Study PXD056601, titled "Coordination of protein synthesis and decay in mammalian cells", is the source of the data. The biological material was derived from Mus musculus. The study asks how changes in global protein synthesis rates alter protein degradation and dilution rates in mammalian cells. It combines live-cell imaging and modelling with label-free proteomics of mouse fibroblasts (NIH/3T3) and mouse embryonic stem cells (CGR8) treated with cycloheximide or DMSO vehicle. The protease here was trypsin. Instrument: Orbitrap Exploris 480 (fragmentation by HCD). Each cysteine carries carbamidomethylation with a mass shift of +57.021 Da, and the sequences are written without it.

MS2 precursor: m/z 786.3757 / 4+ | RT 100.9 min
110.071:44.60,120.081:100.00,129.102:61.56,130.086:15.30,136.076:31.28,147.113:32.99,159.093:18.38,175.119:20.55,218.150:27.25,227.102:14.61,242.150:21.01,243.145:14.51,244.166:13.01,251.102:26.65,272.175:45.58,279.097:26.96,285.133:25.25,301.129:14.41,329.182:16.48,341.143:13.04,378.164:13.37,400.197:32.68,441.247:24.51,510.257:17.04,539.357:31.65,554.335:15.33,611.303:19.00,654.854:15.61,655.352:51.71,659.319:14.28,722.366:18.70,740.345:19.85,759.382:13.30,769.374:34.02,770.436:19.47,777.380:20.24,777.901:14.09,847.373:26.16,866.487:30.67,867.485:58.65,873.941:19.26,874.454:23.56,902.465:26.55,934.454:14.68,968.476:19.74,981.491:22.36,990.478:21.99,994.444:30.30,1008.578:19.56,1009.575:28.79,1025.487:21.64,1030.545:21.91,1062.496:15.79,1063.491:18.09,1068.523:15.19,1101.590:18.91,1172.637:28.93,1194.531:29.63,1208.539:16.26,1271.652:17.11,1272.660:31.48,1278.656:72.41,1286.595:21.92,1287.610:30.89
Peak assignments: 120.081 F immonium | 129.102 y1-H2O | 130.086 y1-NH3 | 136.076 Y immonium | 147.113 y1 | 218.150 y2 | 329.182 y3-H2O | 341.143 internal PEN | 510.257 y4 | 611.303 y5 | 659.319 b5 | 740.345 y6 | 847.373 b7 | 873.941 y15 2+ | 902.465 y16 2+ | 981.491 y8 | 994.444 b8 | 1025.487 y18 2+ | 1068.523 y9 | 1208.539 b10 | 1278.656 y11
Candidate: CKLQEMGFVDMGPENKPLSLQETYEAK
Chance of being right: 0.99
Modified residues: only the fixed ones | Chemical formula: C136H216N34O45S3 | Precursor mass error: -2.7 ppm | Bonds covered: 15 of 26 | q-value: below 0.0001 | Organism: Mus musculus | Precursor neutral mass: 3141.474 Da